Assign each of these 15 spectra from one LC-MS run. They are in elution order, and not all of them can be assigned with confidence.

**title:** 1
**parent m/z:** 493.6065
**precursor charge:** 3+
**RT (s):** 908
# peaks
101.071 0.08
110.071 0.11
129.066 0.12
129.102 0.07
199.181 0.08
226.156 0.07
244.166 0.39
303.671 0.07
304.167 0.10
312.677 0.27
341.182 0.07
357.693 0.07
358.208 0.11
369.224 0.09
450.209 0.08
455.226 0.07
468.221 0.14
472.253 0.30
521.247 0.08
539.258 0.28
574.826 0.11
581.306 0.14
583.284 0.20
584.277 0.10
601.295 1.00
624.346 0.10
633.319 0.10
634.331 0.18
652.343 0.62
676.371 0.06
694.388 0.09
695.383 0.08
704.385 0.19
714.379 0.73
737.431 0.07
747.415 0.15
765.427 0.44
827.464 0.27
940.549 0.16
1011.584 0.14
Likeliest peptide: AGTTHALLIENNPK - 99%
Explained intensity: 86% | From protein: Large ribosomal subunit protein uL3 (rpl3, Q6LX10) | Protein positions: 47-60 | Organism: Methanococcus maripaludis | Order taken from the database: P13-K14
Ion assignments:
mz,ion
101.071,a2
110.071,immonium H
129.066,b2
129.102,y1-H2O
226.156,y2-H2O
244.166,y2
341.182,y3-NH3
357.693,y6++
358.208,y3
450.209,b5-H2O
455.226,y4-NH3
468.221,b5
472.253,y4
521.247,b6-H2O
539.258,b6
574.826,y10++
583.284,y5-H2O
601.295,y5
624.346,a7
634.331,b7-H2O
652.343,b7
695.383,y13-H2O++
704.385,y13++
714.379,y6
737.431,a8
747.415,b8-H2O
765.427,b8
827.464,y7
940.549,y8
1011.584,y9

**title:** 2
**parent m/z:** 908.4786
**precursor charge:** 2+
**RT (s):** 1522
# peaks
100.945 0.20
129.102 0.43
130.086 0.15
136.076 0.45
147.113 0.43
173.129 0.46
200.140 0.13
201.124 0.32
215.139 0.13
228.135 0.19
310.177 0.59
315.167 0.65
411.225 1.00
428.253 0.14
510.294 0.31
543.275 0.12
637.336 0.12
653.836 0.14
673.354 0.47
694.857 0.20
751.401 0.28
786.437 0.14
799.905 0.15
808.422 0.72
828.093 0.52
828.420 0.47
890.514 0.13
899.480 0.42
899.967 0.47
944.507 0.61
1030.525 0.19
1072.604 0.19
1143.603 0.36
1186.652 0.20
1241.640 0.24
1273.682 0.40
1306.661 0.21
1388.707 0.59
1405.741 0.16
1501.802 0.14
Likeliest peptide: SLNLDSNKGTIYVTYK - 99%
Explained intensity: 87% | From protein: RNA-binding region RNP-1 (RNA recognition motif):Adenylate cyclase (MMP1064, Q6LYC7) | Protein positions: 59-74 | Organism: Methanococcus maripaludis | Order taken from the database: S1-L2, G9-T10
Ion assignments:
mz,ion
129.102,y1-H2O
130.086,y1-NH3
136.076,immonium Y
147.113,y1
173.129,a2
200.140,int(LN-CO)
201.124,b2
215.139,int(TI)
228.135,int(LN)
310.177,y2
315.167,b3
411.225,y3
428.253,b4
510.294,y4
543.275,b5
653.836,b12++
673.354,y5
694.857,y12++
751.401,y13++
786.437,y6
799.905,y14-NH3++
808.422,y14++
899.480,precursor-H2O++
899.967,precursor-NH3++
944.507,y8
1030.525,b10
1072.604,y9
1143.603,b11
1186.652,y10
1273.682,y11
1306.661,b12
1388.707,y12
1405.741,b13
1501.802,y13

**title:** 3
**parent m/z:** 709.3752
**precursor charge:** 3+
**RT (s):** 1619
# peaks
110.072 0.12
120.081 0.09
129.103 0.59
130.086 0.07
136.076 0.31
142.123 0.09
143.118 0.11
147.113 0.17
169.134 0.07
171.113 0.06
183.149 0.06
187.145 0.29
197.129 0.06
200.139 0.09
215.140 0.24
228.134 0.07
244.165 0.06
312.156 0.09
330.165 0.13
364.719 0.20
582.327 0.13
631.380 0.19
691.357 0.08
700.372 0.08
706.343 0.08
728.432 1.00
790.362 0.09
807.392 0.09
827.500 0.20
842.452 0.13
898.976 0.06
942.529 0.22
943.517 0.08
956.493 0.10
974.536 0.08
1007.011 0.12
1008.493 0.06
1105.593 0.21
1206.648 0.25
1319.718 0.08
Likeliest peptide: ITDLSYNLTYDVPPSTAKK - 99%
Explained intensity: 80% | From protein: Probable minor pilin MMP0601 (MMP0601, Q6LZM3) | Protein positions: 227-245 | Organism: Methanococcus maripaludis | Order taken from the database: L4-N7, P14-K18
Ion assignments:
mz,ion
129.103,y1-H2O
130.086,y1-NH3
136.076,immonium Y
147.113,y1
187.145,a2
197.129,b2-H2O
200.139,int(AK)
215.140,b2
228.134,int(NL)
312.156,b3-H2O
330.165,b3
364.719,y7++
582.327,int(PPSTAK)
631.380,y6
728.432,y7
790.362,b7-NH3
807.392,b7
827.500,y8
898.976,y16++
942.529,y9
956.493,y17++
1007.011,y18++
1105.593,y10
1206.648,y11
1319.718,y12

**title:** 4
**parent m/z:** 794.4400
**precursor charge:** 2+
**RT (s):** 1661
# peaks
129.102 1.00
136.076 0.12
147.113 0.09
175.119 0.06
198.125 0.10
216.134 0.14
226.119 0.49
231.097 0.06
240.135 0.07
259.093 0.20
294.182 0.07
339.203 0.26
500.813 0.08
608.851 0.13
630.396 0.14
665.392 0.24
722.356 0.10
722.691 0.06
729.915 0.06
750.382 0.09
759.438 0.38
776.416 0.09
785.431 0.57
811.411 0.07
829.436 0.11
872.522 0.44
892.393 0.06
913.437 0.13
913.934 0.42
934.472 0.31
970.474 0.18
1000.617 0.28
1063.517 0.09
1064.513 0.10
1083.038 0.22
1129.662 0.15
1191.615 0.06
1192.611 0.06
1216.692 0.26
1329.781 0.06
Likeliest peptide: EELSEKIETLQLR - 99%
Explained intensity: 42% | From protein: Prefoldin subunit beta (pfdB, Q6M0M5) | Protein positions: 71-83 | Organism: Methanococcus maripaludis | Order taken from the database: T9-L12
Ion assignments:
mz,ion
175.119,y1
231.097,a2
259.093,b2
500.813,y8++
608.851,y10++
630.396,y5
665.392,y11++
729.915,y12++
759.438,y6
785.431,precursor-H2O++
829.436,b7
872.522,y7
1000.617,y8
1129.662,y9
1216.692,y10
1329.781,y11

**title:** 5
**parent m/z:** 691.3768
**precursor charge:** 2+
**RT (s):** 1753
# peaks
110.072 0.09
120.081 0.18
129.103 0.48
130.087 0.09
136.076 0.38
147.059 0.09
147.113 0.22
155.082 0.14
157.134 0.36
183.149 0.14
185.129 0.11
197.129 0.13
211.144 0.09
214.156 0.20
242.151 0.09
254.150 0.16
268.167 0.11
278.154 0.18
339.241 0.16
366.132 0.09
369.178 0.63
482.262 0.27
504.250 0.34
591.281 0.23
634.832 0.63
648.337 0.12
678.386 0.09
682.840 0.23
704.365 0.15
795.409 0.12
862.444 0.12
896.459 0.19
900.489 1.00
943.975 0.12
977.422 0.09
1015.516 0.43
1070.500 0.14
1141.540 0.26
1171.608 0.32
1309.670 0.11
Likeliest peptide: LPGVDPVLSPEMK - 99%
Explained intensity: 64% | From protein: Carbamoyl phosphate synthase large chain (carB, Q6LYH8) | Protein positions: 908-920 | Organism: Methanococcus maripaludis | Order taken from the database: P6-V7, P10-E11
Ion assignments:
mz,ion
129.103,y1-H2O
130.087,y1-NH3
147.113,y1
155.082,int(PG)
183.149,a2
197.129,int(PV)
211.144,b2
254.150,int(PGV)
268.167,b3
278.154,y2
369.178,int(PGVD)
482.262,b5
504.250,y4
591.281,y5
634.832,y12++
678.386,b7
704.365,y6
900.489,y8
1015.516,y9
1171.608,y11

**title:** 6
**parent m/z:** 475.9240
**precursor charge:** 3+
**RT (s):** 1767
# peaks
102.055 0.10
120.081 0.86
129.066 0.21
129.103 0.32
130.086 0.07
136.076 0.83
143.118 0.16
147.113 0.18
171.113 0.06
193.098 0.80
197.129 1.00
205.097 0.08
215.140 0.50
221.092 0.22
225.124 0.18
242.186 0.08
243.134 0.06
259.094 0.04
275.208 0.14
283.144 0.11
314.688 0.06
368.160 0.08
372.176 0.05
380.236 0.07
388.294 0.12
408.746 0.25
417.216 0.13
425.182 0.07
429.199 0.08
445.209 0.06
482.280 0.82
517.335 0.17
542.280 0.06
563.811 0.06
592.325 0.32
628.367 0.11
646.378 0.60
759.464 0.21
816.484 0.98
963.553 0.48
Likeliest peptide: EIGYFGIEELKK - 90%
Explained intensity: 86% | From protein: Hypothetical nucleotide binding protein (MMP0281, Q6M0I9) | Protein positions: 66-77 | Organism: Methanococcus maripaludis | Order taken from the database: E1-I2
Ion assignments:
mz,ion
102.055,a1
120.081,immonium F
129.103,y1-H2O
130.086,y1-NH3
136.076,immonium Y
143.118,int(IG-CO)
147.113,y1
171.113,int(IG)
193.098,int(GY-CO)
205.097,int(FG)
215.140,a2
221.092,int(GY)
225.124,b2-H2O
242.186,int(LK)
243.134,b2
259.094,int(EE)
275.208,y2
314.688,y5-H2O++
368.160,int(GYF)
372.176,int(IEE)
380.236,y6++
388.294,y3
408.746,y7++
425.182,int(GYFG)
429.199,int(GIEE)
445.209,b4-H2O
482.280,y8++
517.335,y4
563.811,y9++
592.325,y10++
628.367,y5-H2O
646.378,y5
759.464,y6
816.484,y7
963.553,y8

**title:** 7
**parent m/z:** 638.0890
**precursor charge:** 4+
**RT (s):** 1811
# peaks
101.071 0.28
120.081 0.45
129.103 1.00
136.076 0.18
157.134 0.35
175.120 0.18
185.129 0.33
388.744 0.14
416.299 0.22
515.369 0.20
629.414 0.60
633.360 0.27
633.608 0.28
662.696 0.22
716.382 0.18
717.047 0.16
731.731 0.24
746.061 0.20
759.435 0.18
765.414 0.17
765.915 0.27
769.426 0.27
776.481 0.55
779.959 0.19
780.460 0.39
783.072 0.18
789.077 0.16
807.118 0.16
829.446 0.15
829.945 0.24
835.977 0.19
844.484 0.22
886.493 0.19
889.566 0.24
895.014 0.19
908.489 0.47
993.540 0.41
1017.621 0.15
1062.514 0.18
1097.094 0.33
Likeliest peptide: LAESYGIGALRVEKPEDINEAFK - 90%
Explained intensity: 37% | From protein: Acetolactate synthase (ilvB, Q6LZH8) | Protein positions: 506-528 | Organism: Methanococcus maripaludis | Order taken from the database: L1-A2, G6-I7, G8-K14, P15-K23
Ion assignments:
mz,ion
120.081,immonium F
129.103,y1-H2O
136.076,immonium Y
157.134,a2
185.129,b2
662.696,y18+++
717.047,y19+++
746.061,y20+++
789.077,y21+++
908.489,y16++
993.540,y18++
1062.514,y9
Probable co-eluting peptide: KLISDTTTQGGKEAVQLFNVLKR, charge 4, m/z 637.37; its peaks: y1 175.120, y3 416.299, y4 515.369, y5 629.414, y6 776.481, y7 889.566, y8 1017.621

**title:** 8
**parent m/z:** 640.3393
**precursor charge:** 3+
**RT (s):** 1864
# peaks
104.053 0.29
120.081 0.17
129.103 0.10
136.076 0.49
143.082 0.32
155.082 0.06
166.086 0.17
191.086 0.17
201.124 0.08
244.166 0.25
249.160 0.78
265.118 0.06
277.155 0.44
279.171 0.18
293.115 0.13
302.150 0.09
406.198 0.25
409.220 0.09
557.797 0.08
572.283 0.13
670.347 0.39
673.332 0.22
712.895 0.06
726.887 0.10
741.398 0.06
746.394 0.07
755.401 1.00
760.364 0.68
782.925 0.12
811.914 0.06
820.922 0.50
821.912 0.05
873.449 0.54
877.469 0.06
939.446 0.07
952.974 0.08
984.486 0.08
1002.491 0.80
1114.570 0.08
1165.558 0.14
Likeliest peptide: KEEKKEEAAAPAGLGMLF - 90%
Explained intensity: 33% | From protein: Large ribosomal subunit protein uL10 (rpl10, Q6M0L1) | Protein positions: 318-335 | Organism: Methanococcus maripaludis | Order taken from the database: K1-A10, P11-G13
Ion assignments:
mz,ion
104.053,immonium M
120.081,immonium F
166.086,y1
279.171,y2
557.797,b10++
670.347,b13++
726.887,b14++
746.394,b15-H2O++
755.401,b15++
811.914,b16-H2O++
820.922,b16++
877.469,b17++
1114.570,b10
Probable co-eluting peptide: LYELSTYSFR, charge 2, m/z 639.83; its peaks: b2 277.155, b3 406.198, y3 409.220, y4 572.283, y5 673.332, y6 760.364, y7 873.449, y8 1002.491, y9 1165.558

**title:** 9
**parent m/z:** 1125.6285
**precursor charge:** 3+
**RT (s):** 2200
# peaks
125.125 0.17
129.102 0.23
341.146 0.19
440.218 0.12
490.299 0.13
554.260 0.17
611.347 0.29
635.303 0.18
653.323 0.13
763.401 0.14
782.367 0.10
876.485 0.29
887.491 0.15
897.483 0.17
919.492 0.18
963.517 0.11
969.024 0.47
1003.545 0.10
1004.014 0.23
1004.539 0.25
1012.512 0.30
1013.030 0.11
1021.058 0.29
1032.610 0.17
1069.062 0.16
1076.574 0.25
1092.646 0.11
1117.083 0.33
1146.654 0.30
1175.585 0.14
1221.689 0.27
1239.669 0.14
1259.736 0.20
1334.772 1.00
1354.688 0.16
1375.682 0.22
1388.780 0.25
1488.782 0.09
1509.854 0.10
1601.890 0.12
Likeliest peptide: PVAALIREEIEIPENVNVEINGSTVVVKSGAK - 90%
Explained intensity: 48% | From protein: Large ribosomal subunit protein uL6 (rpl6, Q6LXD7) | Protein positions: 2-33 | Organism: Methanococcus maripaludis | Order taken from the database: P1-I10, P13-V16, N17-V18, G22-V27, K28-K32
Ion assignments:
mz,ion
129.102,y1-H2O
341.146,int(PEN)
440.218,int(PENV)
490.299,y5
554.260,int(PENVN)
611.347,b11++
887.491,b16++
963.517,y19-H2O++
1021.058,y20++
1032.610,y11
1092.646,b10
1146.654,y12
1221.689,b11
1259.736,y13
1334.772,b12
1388.780,y14
1601.890,y16

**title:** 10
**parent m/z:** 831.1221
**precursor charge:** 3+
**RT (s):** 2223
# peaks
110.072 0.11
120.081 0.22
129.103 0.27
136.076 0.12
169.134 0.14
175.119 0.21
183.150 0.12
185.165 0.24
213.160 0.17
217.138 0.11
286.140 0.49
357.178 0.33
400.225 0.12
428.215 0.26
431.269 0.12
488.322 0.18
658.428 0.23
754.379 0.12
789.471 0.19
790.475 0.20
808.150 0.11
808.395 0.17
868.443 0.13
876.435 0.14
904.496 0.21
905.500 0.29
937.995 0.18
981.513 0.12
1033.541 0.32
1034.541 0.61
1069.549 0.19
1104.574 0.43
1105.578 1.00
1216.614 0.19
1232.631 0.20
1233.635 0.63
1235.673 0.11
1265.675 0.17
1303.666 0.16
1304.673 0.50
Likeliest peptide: LVFAVSPIVGENPVSGPAGTLMHAK - 90%
Explained intensity: 18% | From protein: 2-phospho-L-lactate transferase (cofD, Q6M067) | Protein positions: 221-245 | Organism: Methanococcus maripaludis | Order taken from the database: L1-V2, F3-A4, P7-N12, P13-V14, S15-K25
Ion assignments:
mz,ion
110.072,immonium H
120.081,immonium F
129.103,y1-H2O
185.165,a2
213.160,b2
431.269,b4
937.995,y19++
981.513,y20++
1069.549,y11
1265.675,y13
Probable co-eluting peptide: GDLAAQAEDMGLTVIR, charge 2, m/z 830.43; its peaks: y1 175.119, b3 286.140, b4 357.178, b5 428.215, y4 488.322, y6 658.428, y7 789.471, y8 904.496, y9 1033.541, y10 1104.574, y11 1232.631, y12 1303.666

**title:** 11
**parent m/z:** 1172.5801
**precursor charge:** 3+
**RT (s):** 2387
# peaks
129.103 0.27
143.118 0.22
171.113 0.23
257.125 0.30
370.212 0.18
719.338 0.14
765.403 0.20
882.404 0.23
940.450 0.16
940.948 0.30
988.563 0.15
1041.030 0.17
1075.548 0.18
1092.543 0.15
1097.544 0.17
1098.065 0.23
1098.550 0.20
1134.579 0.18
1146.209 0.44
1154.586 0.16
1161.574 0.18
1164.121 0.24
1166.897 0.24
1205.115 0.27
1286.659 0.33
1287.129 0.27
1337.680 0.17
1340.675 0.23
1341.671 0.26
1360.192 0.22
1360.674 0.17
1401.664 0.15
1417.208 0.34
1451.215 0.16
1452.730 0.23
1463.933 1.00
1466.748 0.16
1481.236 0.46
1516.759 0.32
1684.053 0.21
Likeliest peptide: AVANEAGANFYTINGPEIMSKYVGETEENLRK - 30% or AVANEAGANFYTINGPELMSKYVGETEENLRK - 30%
The I/L forms fit the peaks equally well.
Ion assignments, taking the likeliest candidate:
mz,ion
129.103,y1-H2O
143.118,a2
171.113,b2
1075.548,y9
1097.544,y19++
1166.897,precursor-NH3+++
1337.680,y11
Probable co-eluting peptide: ANALYEGYPLSTALARPLIAIK, charge 2, m/z 1173.17; its peaks: b3 257.125, b7 719.338, b8 882.404, b10 1092.543, y14 1463.933

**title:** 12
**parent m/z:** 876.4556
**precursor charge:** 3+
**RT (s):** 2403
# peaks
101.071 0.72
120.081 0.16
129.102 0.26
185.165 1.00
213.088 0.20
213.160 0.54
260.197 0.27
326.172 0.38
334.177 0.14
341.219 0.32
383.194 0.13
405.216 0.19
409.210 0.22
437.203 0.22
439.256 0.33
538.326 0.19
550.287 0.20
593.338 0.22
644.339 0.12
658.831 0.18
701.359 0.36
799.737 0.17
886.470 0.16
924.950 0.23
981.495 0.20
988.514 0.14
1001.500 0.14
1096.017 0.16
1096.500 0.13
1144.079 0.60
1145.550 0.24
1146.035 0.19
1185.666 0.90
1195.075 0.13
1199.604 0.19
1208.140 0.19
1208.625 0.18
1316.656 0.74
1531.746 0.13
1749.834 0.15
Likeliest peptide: VIQPDILVSMSQPAFDKYGYDLK - 90%
Explained intensity: 61% | From protein: 2-oxoglutarate oxidoreductase gamma subunit (korG, Q6LXN4) | Protein positions: 65-87 | Organism: Methanococcus maripaludis | Order taken from the database: V1-I2, P4-I6, S9-M10, S11-Q12, P13-F15, K17-D21, L22-K23
Ion assignments:
mz,ion
101.071,immonium Q
120.081,immonium F
129.102,y1-H2O
185.165,a2
213.088,int(PD)
213.160,b2
260.197,y2
326.172,int(PDI)
341.219,b3
439.256,int(PDIL)
538.326,int(PDILV)
658.831,y11++
886.470,y7
924.950,y16++
981.495,y17++
1001.500,y8
1144.079,y20++
1316.656,y11
1531.746,y13
1749.834,y15

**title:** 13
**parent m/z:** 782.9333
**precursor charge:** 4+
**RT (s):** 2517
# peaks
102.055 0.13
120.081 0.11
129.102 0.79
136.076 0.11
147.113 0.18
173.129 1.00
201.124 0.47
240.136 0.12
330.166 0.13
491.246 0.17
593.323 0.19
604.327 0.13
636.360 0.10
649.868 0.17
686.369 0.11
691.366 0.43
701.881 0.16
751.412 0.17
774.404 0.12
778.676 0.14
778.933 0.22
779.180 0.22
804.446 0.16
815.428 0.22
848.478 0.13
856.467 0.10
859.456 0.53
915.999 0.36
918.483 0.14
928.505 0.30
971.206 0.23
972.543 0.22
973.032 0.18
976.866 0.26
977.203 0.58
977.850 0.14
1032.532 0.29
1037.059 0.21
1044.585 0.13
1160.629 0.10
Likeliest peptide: SIEEKVEIKEIISEVLEKNNLSLSQEK - 99%
Explained intensity: 85% | From protein: Argininosuccinate lyase (argH, O74026) | Protein positions: 396-422 | Organism: Methanococcus maripaludis | Order taken from the database: S1-I2, E4-V6, S13-E14, L16-E17, S24-E26
Ion assignments:
mz,ion
102.055,immonium E
129.102,y1-H2O
147.113,y1
173.129,a2
201.124,b2
330.166,b3
491.246,y4
593.323,b10++
604.327,y5
649.868,b11++
686.369,b6
691.366,y6
701.881,y12++
751.412,y13++
778.676,precursor-NH3++++
778.933,precursor-NH3++++ 13C
779.180,precursor-NH3++++ 13C2
804.446,y7
815.428,b7
859.456,y15++
915.999,y16++
918.483,y8
928.505,b8
972.543,y17++
976.866,y25+++
977.203,y25+++ 13C
1032.532,y9
1037.059,y18++
1160.629,y10

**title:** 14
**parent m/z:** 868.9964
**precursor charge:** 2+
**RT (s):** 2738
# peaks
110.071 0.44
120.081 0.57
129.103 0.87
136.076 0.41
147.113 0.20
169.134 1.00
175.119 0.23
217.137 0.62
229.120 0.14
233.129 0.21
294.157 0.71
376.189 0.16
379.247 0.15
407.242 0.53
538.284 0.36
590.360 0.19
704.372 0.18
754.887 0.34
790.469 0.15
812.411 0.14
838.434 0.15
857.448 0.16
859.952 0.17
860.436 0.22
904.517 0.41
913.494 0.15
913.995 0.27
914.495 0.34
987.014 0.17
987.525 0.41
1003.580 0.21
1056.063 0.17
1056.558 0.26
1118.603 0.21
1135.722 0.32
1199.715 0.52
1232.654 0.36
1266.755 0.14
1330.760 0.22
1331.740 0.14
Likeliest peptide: GVHIMPILLDLM[Oxidation]GLAK - 90%
Explained intensity: 37% | From protein: 2,3-bisphosphoglycerate-independent phosphoglycerate mutase (apgM, Q6LXB3) | Protein positions: 387-402 | Organism: Methanococcus maripaludis | Order taken from the database: G1-H3, P6-A15
Ion assignments:
mz,ion
110.071,immonium H
129.103,a2
147.113,y1
294.157,b3
379.247,a4
407.242,b4
538.284,b5
1135.722,y11-CH4SO
1199.715,y11
1266.755,y12-CH4SO
1330.760,y12
1331.740,b12-H2O

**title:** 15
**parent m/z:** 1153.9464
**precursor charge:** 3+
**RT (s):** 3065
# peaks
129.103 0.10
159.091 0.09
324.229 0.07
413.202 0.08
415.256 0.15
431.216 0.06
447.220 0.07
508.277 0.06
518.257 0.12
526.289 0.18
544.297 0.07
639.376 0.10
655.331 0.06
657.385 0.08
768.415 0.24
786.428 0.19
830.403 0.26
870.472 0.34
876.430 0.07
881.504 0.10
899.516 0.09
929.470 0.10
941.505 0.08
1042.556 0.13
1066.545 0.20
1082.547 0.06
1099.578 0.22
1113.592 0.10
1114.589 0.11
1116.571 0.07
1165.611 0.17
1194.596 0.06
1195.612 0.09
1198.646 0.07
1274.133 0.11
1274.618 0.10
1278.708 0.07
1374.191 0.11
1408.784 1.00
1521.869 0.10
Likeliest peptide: IPLLGQEM[Oxidation]VVVKLDTDDDLAIVGTEAYEGVIK - 60%
Ion assignments:
mz,ion
129.103,y1-H2O
324.229,b3
1066.545,y10
1082.547,b20-H2O++
1165.611,y11
1278.708,y12
Probable co-eluting peptide: SIETILEIPIVGIVPEDTNVR, charge 2, m/z 1154.15; its peaks: b4 431.216, b5 544.297, b6 657.385, b7 786.428, y7 830.403, y8 929.470, y9 1042.556, y10 1099.578, y11 1198.646, y13 1408.784, y14 1521.869

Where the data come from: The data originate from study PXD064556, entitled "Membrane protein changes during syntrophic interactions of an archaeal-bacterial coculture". Species in the dataset: Nitratidesulfovibrio vulgaris str. Hildenborough and Methanococcus maripaludis S2. Experimental condition: treatment: monoculture; material: whole cells; medium: CCMA medium, anaerobic, 37 °C; time: stationary phase. Digestion of the proteins employed trypsin. Data were collected with HCD fragmentation on Orbitrap Exploris 480.